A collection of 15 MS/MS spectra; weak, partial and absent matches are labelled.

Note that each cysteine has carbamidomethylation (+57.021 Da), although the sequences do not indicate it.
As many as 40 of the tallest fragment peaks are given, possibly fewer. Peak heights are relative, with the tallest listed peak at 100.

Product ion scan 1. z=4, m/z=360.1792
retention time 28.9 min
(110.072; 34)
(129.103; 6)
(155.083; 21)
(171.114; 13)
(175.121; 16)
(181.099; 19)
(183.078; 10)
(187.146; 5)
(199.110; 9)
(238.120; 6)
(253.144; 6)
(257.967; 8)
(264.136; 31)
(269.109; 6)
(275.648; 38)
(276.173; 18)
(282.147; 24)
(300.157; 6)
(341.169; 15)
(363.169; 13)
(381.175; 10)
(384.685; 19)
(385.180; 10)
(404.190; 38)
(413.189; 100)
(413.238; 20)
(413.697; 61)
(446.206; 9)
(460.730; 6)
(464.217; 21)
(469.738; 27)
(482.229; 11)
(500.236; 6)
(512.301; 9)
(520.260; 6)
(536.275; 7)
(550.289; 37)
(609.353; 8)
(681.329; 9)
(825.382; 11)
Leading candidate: EAPTTLGSMHHTR, secure
Labelled peaks:
(110.072; 34) H immonium
(129.103; 6) ?
(155.083; 21) ?
(171.114; 13) internal-LG
(175.121; 16) y1
(181.099; 19) internal-PT-H2O
(183.078; 10) b2-H2O
(187.146; 5) ?
(199.110; 9) internal-PT
(238.120; 6) ?
(253.144; 6) ?
(257.967; 8) ?
(264.136; 31) ?
(269.109; 6) internal-MH
(275.648; 38) y4²⁺
(276.173; 18) y2
(282.147; 24) internal-PTT-H2O
(300.157; 6) internal-PTT
(341.169; 15) y5²⁺
(363.169; 13) ?
(381.175; 10) b4-H2O
(384.685; 19) y6²⁺
(385.180; 10) ?
(404.190; 38) y7-H2O²⁺
(413.189; 100) y7²⁺
(413.238; 20) ?
(413.697; 61) ?
(446.206; 9) ?
(460.730; 6) y8-H2O²⁺
(464.217; 21) ?
(469.738; 27) y8²⁺
(482.229; 11) b5-H2O
(500.236; 6) b5
(512.301; 9) ?
(520.260; 6) y9²⁺
(536.275; 7) ?
(550.289; 37) y4
(609.353; 8) ?
(681.329; 9) y5
(825.382; 11) y7

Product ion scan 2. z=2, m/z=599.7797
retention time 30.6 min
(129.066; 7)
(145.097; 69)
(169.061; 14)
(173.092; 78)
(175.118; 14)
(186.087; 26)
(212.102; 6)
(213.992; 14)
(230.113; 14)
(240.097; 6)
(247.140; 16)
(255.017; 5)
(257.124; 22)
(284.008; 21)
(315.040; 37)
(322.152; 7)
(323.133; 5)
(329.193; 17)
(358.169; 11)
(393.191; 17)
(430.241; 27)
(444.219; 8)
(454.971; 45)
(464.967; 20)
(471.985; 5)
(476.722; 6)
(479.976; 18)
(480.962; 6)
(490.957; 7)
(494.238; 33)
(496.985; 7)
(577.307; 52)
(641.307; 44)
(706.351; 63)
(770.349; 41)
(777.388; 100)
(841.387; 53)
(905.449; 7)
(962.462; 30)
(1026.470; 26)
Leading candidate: TAGQAEFTAM(+15.99)R, secure
Labelled peaks:
(129.066; 7) internal-AG
(145.097; 69) a2
(169.061; 14) ?
(173.092; 78) b2
(175.118; 14) y1
(186.087; 26) internal-GQ
(212.102; 6) b3-H2O
(213.992; 14) ?
(230.113; 14) b3
(240.097; 6) ?
(247.140; 16) ?
(255.017; 5) ?
(257.124; 22) internal-AGQ
(284.008; 21) ?
(315.040; 37) ?
(322.152; 7) y2
(323.133; 5) ?
(329.193; 17) y3-CH4SO
(358.169; 11) b4
(393.191; 17) y3
(430.241; 27) y4-CH4SO
(444.219; 8) ?
(454.971; 45) ?
(464.967; 20) ?
(471.985; 5) ?
(476.722; 6) ?
(479.976; 18) ?
(480.962; 6) ?
(490.957; 7) ?
(494.238; 33) y4
(496.985; 7) ?
(577.307; 52) y5-CH4SO
(641.307; 44) y5
(706.351; 63) y6-CH4SO
(770.349; 41) y6
(777.388; 100) y7-CH4SO
(841.387; 53) y7
(905.449; 7) y8-CH4SO
(962.462; 30) y9-CH4SO
(1026.470; 26) y9

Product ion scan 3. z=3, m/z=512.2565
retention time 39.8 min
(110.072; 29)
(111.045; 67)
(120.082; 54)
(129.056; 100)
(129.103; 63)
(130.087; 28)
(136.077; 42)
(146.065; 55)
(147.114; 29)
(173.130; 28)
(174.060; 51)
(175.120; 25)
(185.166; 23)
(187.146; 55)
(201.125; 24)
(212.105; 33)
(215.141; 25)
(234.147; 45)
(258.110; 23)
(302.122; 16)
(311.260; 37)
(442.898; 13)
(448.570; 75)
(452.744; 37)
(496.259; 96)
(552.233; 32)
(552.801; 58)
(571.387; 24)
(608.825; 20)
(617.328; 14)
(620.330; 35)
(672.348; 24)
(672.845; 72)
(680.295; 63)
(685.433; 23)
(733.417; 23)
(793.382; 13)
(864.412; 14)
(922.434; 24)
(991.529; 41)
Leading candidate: (+42.01)-MQELSGNIKEESK, secure
Labelled peaks:
(110.072; 29) ?
(111.045; 67) ?
(120.082; 54) ?
(129.056; 100) ?
(129.103; 63) y1-H2O
(130.087; 28) y1-NH3
(136.077; 42) ?
(146.065; 55) a1
(147.114; 29) y1
(173.130; 28) ?
(174.060; 51) b1
(175.120; 25) ?
(185.166; 23) ?
(187.146; 55) ?
(201.125; 24) ?
(212.105; 33) ?
(215.141; 25) ?
(234.147; 45) y2
(258.110; 23) ?
(302.122; 16) b2
(311.260; 37) ?
(442.898; 13) ?
(448.570; 75) ?
(452.744; 37) y8²⁺
(496.259; 96) y9²⁺
(552.233; 32) ?
(552.801; 58) y10²⁺
(571.387; 24) ?
(608.825; 20) ?
(617.328; 14) y11²⁺
(620.330; 35) y5
(672.348; 24) y12-H2O²⁺
(672.845; 72) y12-NH3²⁺
(680.295; 63) ?
(685.433; 23) ?
(733.417; 23) y6
(793.382; 13) ?
(864.412; 14) ?
(922.434; 24) ?
(991.529; 41) ?

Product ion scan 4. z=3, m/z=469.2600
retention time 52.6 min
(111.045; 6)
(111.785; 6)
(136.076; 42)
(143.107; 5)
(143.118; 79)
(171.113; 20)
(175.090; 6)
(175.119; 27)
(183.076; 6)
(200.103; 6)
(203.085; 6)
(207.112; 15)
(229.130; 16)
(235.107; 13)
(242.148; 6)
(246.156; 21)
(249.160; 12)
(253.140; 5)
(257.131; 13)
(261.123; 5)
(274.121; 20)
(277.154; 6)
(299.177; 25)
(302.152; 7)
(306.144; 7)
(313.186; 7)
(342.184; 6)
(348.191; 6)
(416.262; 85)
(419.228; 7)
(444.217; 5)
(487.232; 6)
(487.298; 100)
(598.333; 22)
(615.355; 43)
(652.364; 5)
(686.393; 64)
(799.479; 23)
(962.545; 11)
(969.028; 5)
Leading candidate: GLMAAYLAQAGLAR, secure
Labelled peaks:
(111.045; 6) ?
(111.785; 6) ?
(136.076; 42) Y immonium
(143.107; 5) ?
(143.118; 79) a2
(171.113; 20) b2
(175.090; 6) internal-MA-CO
(175.119; 27) y1
(183.076; 6) ?
(200.103; 6) internal-AQ
(203.085; 6) internal-MA
(207.112; 15) internal-AY-CO
(229.130; 16) y2-NH3
(235.107; 13) internal-AY
(242.148; 6) internal-AGL
(246.156; 21) y2
(249.160; 12) internal-YL-CO
(253.140; 5) ?
(257.131; 13) ?
(261.123; 5) ?
(274.121; 20) internal-MAA
(277.154; 6) internal-YL
(299.177; 25) ?
(302.152; 7) b3
(306.144; 7) internal-AAY
(313.186; 7) internal-LAQ
(342.184; 6) ?
(348.191; 6) internal-AYL
(416.262; 85) y4
(419.228; 7) internal-AAYL
(444.217; 5) ?
(487.232; 6) ?
(487.298; 100) y5
(598.333; 22) y6-NH3
(615.355; 43) y6
(652.364; 5) ?
(686.393; 64) y7
(799.479; 23) y8
(962.545; 11) y9
(969.028; 5) ?

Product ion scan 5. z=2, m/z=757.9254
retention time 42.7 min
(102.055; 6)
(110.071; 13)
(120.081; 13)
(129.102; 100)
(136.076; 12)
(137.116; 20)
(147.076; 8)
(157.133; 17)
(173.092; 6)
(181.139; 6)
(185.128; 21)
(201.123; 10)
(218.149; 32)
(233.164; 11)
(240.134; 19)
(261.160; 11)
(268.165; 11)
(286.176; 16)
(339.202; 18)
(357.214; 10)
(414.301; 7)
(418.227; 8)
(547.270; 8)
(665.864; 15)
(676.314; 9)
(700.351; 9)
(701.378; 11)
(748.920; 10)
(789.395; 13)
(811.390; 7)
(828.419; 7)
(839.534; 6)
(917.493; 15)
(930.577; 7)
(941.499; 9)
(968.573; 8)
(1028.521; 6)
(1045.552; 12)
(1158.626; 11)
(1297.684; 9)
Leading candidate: LATALQKLEEAEKA, secure
Labelled peaks:
(102.055; 6) E immonium
(110.071; 13) ?
(120.081; 13) ?
(129.102; 100) ?
(136.076; 12) ?
(137.116; 20) ?
(147.076; 8) ?
(157.133; 17) a2
(173.092; 6) internal-AT
(181.139; 6) ?
(185.128; 21) b2
(201.123; 10) y2-NH3
(218.149; 32) y2
(233.164; 11) ?
(240.134; 19) ?
(261.160; 11) ?
(268.165; 11) b3-H2O
(286.176; 16) b3
(339.202; 18) b4-H2O
(357.214; 10) b4
(414.301; 7) ?
(418.227; 8) y4
(547.270; 8) y5
(665.864; 15) y12²⁺
(676.314; 9) y6
(700.351; 9) ?
(701.378; 11) y13²⁺
(748.920; 10) parent-H2O²⁺
(789.395; 13) y7
(811.390; 7) ?
(828.419; 7) ?
(839.534; 6) b8
(917.493; 15) y8
(930.577; 7) ?
(941.499; 9) ?
(968.573; 8) b9
(1028.521; 6) y9-NH3
(1045.552; 12) y9
(1158.626; 11) y10
(1297.684; 9) b12

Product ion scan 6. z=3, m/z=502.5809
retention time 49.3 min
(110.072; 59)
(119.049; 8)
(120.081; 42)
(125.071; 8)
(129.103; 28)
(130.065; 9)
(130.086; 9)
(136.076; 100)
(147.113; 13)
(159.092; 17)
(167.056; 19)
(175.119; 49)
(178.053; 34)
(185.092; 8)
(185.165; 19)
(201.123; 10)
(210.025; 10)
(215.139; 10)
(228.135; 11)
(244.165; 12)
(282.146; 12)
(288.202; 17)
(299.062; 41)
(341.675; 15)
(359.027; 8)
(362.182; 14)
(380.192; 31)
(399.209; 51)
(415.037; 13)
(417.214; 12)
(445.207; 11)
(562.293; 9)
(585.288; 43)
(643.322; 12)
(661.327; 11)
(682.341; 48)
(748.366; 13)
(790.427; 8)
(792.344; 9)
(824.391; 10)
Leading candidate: ELHPPSYPWSHR, secure
Labelled peaks:
(110.072; 59) H immonium
(119.049; 8) ?
(120.081; 42) ?
(125.071; 8) ?
(129.103; 28) ?
(130.065; 9) ?
(130.086; 9) ?
(136.076; 100) Y immonium
(147.113; 13) ?
(159.092; 17) W immonium
(167.056; 19) ?
(175.119; 49) y1
(178.053; 34) ?
(185.092; 8) internal-PS
(185.165; 19) ?
(201.123; 10) ?
(210.025; 10) ?
(215.139; 10) a2
(228.135; 11) ?
(244.165; 12) ?
(282.146; 12) internal-PPS
(288.202; 17) ?
(299.062; 41) ?
(341.675; 15) y5²⁺
(359.027; 8) ?
(362.182; 14) b3-H2O
(380.192; 31) b3
(399.209; 51) y3
(415.037; 13) ?
(417.214; 12) ?
(445.207; 11) internal-PPSY
(562.293; 9) ?
(585.288; 43) y4
(643.322; 12) b6-H2O
(661.327; 11) b6
(682.341; 48) y5
(748.366; 13) ?
(790.427; 8) ?
(792.344; 9) ?
(824.391; 10) b7

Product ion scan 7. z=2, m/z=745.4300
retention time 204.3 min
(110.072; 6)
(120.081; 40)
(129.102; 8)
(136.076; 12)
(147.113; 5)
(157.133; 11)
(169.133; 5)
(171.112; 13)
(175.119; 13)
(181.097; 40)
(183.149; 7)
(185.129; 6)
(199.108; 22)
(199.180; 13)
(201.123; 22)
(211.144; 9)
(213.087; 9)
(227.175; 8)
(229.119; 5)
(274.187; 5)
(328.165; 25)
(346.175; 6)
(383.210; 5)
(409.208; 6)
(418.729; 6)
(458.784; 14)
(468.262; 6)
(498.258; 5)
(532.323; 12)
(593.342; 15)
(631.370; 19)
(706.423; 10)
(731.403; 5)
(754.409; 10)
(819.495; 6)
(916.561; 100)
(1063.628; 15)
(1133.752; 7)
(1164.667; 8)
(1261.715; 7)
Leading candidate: DIPTFPLISAFIR, probable
Labelled peaks:
(110.072; 6) ?
(120.081; 40) F immonium
(129.102; 8) ?
(136.076; 12) ?
(147.113; 5) ?
(157.133; 11) ?
(169.133; 5) ?
(171.112; 13) internal-PT-CO
(175.119; 13) y1
(181.097; 40) internal-PT-H2O
(183.149; 7) internal-IP-CO
(185.129; 6) ?
(199.108; 22) internal-PT
(199.180; 13) internal-LI-CO
(201.123; 22) a2
(211.144; 9) internal-IP
(213.087; 9) ?
(227.175; 8) internal-LI
(229.119; 5) b2
(274.187; 5) ?
(328.165; 25) internal-PTF-H2O
(346.175; 6) internal-PTF
(383.210; 5) ?
(409.208; 6) b4-H2O
(418.729; 6) ?
(458.784; 14) y8²⁺
(468.262; 6) ?
(498.258; 5) ?
(532.323; 12) y9²⁺
(593.342; 15) y5
(631.370; 19) y11²⁺
(706.423; 10) y6
(731.403; 5) ?
(754.409; 10) ?
(819.495; 6) y7
(916.561; 100) y8
(1063.628; 15) y9
(1133.752; 7) ?
(1164.667; 8) y10
(1261.715; 7) y11

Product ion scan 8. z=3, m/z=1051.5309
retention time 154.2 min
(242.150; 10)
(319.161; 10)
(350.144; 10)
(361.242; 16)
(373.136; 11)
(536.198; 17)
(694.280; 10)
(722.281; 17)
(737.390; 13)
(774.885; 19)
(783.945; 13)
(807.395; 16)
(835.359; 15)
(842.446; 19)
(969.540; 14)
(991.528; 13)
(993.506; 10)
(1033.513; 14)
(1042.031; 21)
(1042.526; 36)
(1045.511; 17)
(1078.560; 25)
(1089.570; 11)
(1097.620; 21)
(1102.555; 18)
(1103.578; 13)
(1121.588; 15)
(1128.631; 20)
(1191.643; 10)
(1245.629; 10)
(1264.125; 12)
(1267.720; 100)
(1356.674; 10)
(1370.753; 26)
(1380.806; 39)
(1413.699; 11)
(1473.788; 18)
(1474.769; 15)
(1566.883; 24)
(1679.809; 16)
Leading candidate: NDYKLGFGRADGEYWLGLQNMHLLTLK, uncertain
Labelled peaks:
(242.150; 10) ?
(319.161; 10) ?
(350.144; 10) ?
(361.242; 16) y3
(373.136; 11) internal-ADGE
(536.198; 17) ?
(694.280; 10) ?
(722.281; 17) ?
(737.390; 13) ?
(774.885; 19) ?
(783.945; 13) y13²⁺
(807.395; 16) ?
(835.359; 15) ?
(842.446; 19) ?
(969.540; 14) ?
(991.528; 13) ?
(993.506; 10) ?
(1033.513; 14) b9-H2O
(1042.031; 21) ?
(1042.526; 36) y18-H2O²⁺
(1045.511; 17) ?
(1078.560; 25) ?
(1089.570; 11) ?
(1097.620; 21) y9
(1102.555; 18) ?
(1103.578; 13) ?
(1121.588; 15) ?
(1128.631; 20) ?
(1191.643; 10) ?
(1245.629; 10) ?
(1264.125; 12) ?
(1267.720; 100) y11
(1356.674; 10) ?
(1370.753; 26) ?
(1380.806; 39) y12
(1413.699; 11) ?
(1473.788; 18) ?
(1474.769; 15) ?
(1566.883; 24) y13
(1679.809; 16) ?

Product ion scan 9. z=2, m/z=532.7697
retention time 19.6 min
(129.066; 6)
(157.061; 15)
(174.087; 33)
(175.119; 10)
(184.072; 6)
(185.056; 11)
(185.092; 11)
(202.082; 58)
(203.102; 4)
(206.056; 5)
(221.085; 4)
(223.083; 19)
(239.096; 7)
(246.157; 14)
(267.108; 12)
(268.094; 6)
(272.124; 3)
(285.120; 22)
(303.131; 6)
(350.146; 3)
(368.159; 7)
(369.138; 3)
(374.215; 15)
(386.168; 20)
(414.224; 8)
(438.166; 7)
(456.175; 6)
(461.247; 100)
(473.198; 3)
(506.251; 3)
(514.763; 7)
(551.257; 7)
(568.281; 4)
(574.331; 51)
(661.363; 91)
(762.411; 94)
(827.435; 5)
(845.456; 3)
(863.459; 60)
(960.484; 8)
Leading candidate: NSTTSISQAR, secure
Labelled peaks:
(129.066; 6) ?
(157.061; 15) ?
(174.087; 33) a2
(175.119; 10) y1
(184.072; 6) b2-H2O
(185.056; 11) b2-NH3
(185.092; 11) internal-TT-H2O
(202.082; 58) b2
(203.102; 4) internal-TT
(206.056; 5) ?
(221.085; 4) ?
(223.083; 19) ?
(239.096; 7) ?
(246.157; 14) y2
(267.108; 12) ?
(268.094; 6) ?
(272.124; 3) ?
(285.120; 22) b3-H2O
(303.131; 6) b3
(350.146; 3) ?
(368.159; 7) ?
(369.138; 3) ?
(374.215; 15) y3
(386.168; 20) b4-H2O
(414.224; 8) ?
(438.166; 7) ?
(456.175; 6) ?
(461.247; 100) y4
(473.198; 3) b5-H2O
(506.251; 3) ?
(514.763; 7) ?
(551.257; 7) ?
(568.281; 4) ?
(574.331; 51) y5
(661.363; 91) y6
(762.411; 94) y7
(827.435; 5) ?
(845.456; 3) y8-H2O
(863.459; 60) y8
(960.484; 8) ?

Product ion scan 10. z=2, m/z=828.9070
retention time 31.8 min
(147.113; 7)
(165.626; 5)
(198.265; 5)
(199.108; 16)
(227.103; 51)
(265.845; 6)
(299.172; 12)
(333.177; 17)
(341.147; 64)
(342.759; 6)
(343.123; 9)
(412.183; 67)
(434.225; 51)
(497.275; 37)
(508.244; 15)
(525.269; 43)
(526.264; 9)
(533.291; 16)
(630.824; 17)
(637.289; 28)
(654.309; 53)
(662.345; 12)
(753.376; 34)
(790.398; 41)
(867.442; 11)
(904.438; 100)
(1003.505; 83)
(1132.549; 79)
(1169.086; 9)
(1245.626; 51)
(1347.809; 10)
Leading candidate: PENALEVNGAEVTGEK, secure
Labelled peaks:
(147.113; 7) y1
(165.626; 5) ?
(198.265; 5) ?
(199.108; 16) a2
(227.103; 51) b2
(265.845; 6) ?
(299.172; 12) internal-NAL
(333.177; 17) y3
(341.147; 64) b3
(342.759; 6) ?
(343.123; 9) ?
(412.183; 67) b4
(434.225; 51) y4
(497.275; 37) a5
(508.244; 15) b5-NH3
(525.269; 43) b5
(526.264; 9) ?
(533.291; 16) y5
(630.824; 17) ?
(637.289; 28) b6-NH3
(654.309; 53) b6
(662.345; 12) ?
(753.376; 34) b7
(790.398; 41) y8
(867.442; 11) ?
(904.438; 100) y9
(1003.505; 83) y10
(1132.549; 79) y11
(1169.086; 9) ?
(1245.626; 51) y12
(1347.809; 10) ?

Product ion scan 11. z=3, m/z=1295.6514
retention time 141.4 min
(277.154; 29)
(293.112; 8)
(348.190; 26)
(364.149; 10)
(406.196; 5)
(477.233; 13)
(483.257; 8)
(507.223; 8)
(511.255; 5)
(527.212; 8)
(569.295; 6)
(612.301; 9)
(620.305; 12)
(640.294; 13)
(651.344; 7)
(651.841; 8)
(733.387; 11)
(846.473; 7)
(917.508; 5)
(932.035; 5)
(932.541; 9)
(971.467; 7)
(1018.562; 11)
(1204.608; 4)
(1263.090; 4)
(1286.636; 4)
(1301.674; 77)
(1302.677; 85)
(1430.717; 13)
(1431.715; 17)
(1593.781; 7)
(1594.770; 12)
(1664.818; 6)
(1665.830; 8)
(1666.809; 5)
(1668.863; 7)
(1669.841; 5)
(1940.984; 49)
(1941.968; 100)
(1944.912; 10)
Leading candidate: (+42.01)-DPSLTVRADITGRYSNRLYAYEPADTALLLDNMK, probable
Labelled peaks:
(277.154; 29) ?
(293.112; 8) ?
(348.190; 26) internal-LYA
(364.149; 10) internal-AYE
(406.196; 5) ?
(477.233; 13) ?
(483.257; 8) ?
(507.223; 8) y4
(511.255; 5) internal-LYAY
(527.212; 8) internal-YAYE
(569.295; 6) internal-PADTAL
(612.301; 9) ?
(620.305; 12) y5
(640.294; 13) ?
(651.344; 7) y12²⁺
(651.841; 8) y12²⁺ isotope
(733.387; 11) y6
(846.473; 7) y7
(917.508; 5) y8
(932.035; 5) ?
(932.541; 9) ?
(971.467; 7) ?
(1018.562; 11) y9
(1204.608; 4) ?
(1263.090; 4) ?
(1286.636; 4) ?
(1301.674; 77) y12
(1302.677; 85) y12 isotope
(1430.717; 13) y13
(1431.715; 17) y13 isotope
(1593.781; 7) y14
(1594.770; 12) ?
(1664.818; 6) y15
(1665.830; 8) y15 isotope
(1666.809; 5) ?
(1668.863; 7) ?
(1669.841; 5) ?
(1940.984; 49) y17
(1941.968; 100) ?
(1944.912; 10) ?

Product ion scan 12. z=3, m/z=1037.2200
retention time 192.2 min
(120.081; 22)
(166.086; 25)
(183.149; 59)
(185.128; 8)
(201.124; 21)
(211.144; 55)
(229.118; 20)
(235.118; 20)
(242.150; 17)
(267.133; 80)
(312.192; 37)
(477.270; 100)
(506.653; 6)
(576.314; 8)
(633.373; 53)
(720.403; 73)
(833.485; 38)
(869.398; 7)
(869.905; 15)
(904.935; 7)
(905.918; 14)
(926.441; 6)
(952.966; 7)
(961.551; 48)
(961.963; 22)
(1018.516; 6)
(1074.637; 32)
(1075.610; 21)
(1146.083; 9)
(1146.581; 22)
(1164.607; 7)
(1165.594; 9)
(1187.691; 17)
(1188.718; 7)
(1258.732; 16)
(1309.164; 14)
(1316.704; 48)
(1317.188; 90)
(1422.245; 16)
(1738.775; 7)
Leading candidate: DIIPHPSYLQEGSQ(+0.98)GDIALLQLSRPITF, uncertain; alternatively DIIPHPSYLQ(+0.98)EGSQGDIALLQLSRPITF, outside chance
The peaks do not settle the modification site.
Labelled peaks (best match):
(120.081; 22) F immonium
(166.086; 25) y1
(183.149; 59) internal-IP-CO
(185.128; 8) internal-IA
(201.124; 21) a2
(211.144; 55) internal-IP
(229.118; 20) b2
(235.118; 20) internal-PH
(242.150; 17) internal-LQ
(267.133; 80) y2
(312.192; 37) internal-PIT
(477.270; 100) y4
(506.653; 6) ?
(576.314; 8) b5
(633.373; 53) y5
(720.403; 73) y6
(833.485; 38) y7
(869.398; 7) ?
(869.905; 15) b16²⁺
(904.935; 7) ?
(905.918; 14) ?
(926.441; 6) b17²⁺
(952.966; 7) b18-H2O²⁺
(961.551; 48) y8
(961.963; 22) b18²⁺
(1018.516; 6) b19²⁺
(1074.637; 32) y9
(1075.610; 21) ?
(1146.083; 9) ?
(1146.581; 22) b10-H2O
(1164.607; 7) b10
(1165.594; 9) ?
(1187.691; 17) ?
(1188.718; 7) ?
(1258.732; 16) y11
(1309.164; 14) ?
(1316.704; 48) ?
(1317.188; 90) b24²⁺
(1422.245; 16) b26²⁺
(1738.775; 7) b16

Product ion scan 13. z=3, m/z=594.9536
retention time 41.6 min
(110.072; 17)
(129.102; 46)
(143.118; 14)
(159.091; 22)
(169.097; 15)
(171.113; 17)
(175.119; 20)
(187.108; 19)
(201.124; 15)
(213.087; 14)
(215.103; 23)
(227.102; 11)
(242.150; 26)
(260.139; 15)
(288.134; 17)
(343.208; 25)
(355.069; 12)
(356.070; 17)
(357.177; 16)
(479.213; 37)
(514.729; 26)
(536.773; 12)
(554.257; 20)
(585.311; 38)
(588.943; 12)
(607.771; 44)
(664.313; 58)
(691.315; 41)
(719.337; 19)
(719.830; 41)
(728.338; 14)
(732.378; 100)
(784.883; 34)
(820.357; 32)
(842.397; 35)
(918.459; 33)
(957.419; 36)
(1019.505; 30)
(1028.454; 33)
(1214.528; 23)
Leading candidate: VDLQLWAHEHSYER, probable
Labelled peaks:
(110.072; 17) H immonium
(129.102; 46) ?
(143.118; 14) ?
(159.091; 22) W immonium
(169.097; 15) ?
(171.113; 17) ?
(175.119; 20) y1
(187.108; 19) a2
(201.124; 15) ?
(213.087; 14) ?
(215.103; 23) b2
(227.102; 11) ?
(242.150; 26) internal-LQ
(260.139; 15) ?
(288.134; 17) ?
(343.208; 25) ?
(355.069; 12) ?
(356.070; 17) ?
(357.177; 16) internal-DLQ
(479.213; 37) y7²⁺
(514.729; 26) y8²⁺
(536.773; 12) ?
(554.257; 20) y4
(585.311; 38) ?
(588.943; 12) ?
(607.771; 44) y9²⁺
(664.313; 58) y10²⁺
(691.315; 41) y5
(719.337; 19) y11-H2O²⁺
(719.830; 41) y11-NH3²⁺
(728.338; 14) y11²⁺
(732.378; 100) ?
(784.883; 34) y12²⁺
(820.357; 32) y6
(842.397; 35) y13²⁺
(918.459; 33) ?
(957.419; 36) y7
(1019.505; 30) ?
(1028.454; 33) y8
(1214.528; 23) y9

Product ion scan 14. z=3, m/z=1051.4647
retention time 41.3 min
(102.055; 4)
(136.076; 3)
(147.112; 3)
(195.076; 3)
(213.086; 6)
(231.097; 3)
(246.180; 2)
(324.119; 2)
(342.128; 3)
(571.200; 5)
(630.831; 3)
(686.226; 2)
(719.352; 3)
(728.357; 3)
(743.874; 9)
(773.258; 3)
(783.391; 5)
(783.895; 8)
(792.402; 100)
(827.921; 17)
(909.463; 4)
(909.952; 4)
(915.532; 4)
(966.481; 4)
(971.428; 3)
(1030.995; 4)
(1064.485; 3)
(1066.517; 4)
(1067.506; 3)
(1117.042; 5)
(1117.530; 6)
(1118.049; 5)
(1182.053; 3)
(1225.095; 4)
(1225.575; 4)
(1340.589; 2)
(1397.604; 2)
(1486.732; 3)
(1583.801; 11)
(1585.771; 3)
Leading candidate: ETENN(+0.98)DSETAENYAPPETEDVSNRNVVK, uncertain; alternatively ETEN(+0.98)NDSETAENYAPPETEDVSNRNVVK, outside chance
The peaks do not settle the modification site.
Labelled peaks (best match):
(102.055; 4) a1
(136.076; 3) Y immonium
(147.112; 3) y1
(195.076; 3) ?
(213.086; 6) b2-H2O
(231.097; 3) b2
(246.180; 2) y2
(324.119; 2) ?
(342.128; 3) b3-H2O
(571.200; 5) b5-H2O
(630.831; 3) y11²⁺
(686.226; 2) b6-H2O
(719.352; 3) ?
(728.357; 3) ?
(743.874; 9) y13²⁺
(773.258; 3) b7-H2O
(783.391; 5) y14-H2O²⁺
(783.895; 8) y14-NH3²⁺
(792.402; 100) y14²⁺
(827.921; 17) y15²⁺
(909.463; 4) y16²⁺
(909.952; 4) ?
(915.532; 4) y8
(966.481; 4) y17²⁺
(971.428; 3) ?
(1030.995; 4) y18²⁺
(1064.485; 3) ?
(1066.517; 4) y19²⁺
(1067.506; 3) ?
(1117.042; 5) y20²⁺
(1117.530; 6) ?
(1118.049; 5) ?
(1182.053; 3) ?
(1225.095; 4) y22²⁺
(1225.575; 4) ?
(1340.589; 2) ?
(1397.604; 2) ?
(1486.732; 3) y13
(1583.801; 11) y14
(1585.771; 3) ?

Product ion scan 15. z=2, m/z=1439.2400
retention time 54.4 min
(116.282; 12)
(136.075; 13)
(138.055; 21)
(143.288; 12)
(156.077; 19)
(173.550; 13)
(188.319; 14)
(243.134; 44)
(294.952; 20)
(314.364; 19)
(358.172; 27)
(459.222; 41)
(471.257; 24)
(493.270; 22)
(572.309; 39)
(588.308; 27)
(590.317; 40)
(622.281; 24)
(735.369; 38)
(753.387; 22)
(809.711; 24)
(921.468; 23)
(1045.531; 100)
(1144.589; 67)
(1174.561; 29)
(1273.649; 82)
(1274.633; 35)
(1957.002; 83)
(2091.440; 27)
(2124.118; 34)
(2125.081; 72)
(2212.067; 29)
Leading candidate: LEFSIYPAPQ(+0.98)VSTAVVEPYNSILTTH, probable; alternatively LEFSIYPAPQVSTAVVEPYNSILTTH via the M+1 peak, outside chance
The extra dalton could be deamidation or an isotope peak.
Labelled peaks (best match):
(116.282; 12) ?
(136.075; 13) Y immonium
(138.055; 21) ?
(143.288; 12) ?
(156.077; 19) y1
(173.550; 13) ?
(188.319; 14) ?
(243.134; 44) b2
(294.952; 20) ?
(314.364; 19) ?
(358.172; 27) y3
(459.222; 41) b4-H2O
(471.257; 24) y4
(493.270; 22) ?
(572.309; 39) b5-H2O
(588.308; 27) ?
(590.317; 40) b5
(622.281; 24) ?
(735.369; 38) b6-H2O
(753.387; 22) b6
(809.711; 24) ?
(921.468; 23) b8
(1045.531; 100) y9
(1144.589; 67) y21²⁺
(1174.561; 29) y10
(1273.649; 82) y11
(1274.633; 35) ?
(1957.002; 83) y18
(2091.440; 27) ?
(2124.118; 34) ?
(2125.081; 72) y20
(2212.067; 29) ?

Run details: Source species: Homo sapiens. The fragments were produced by HCD.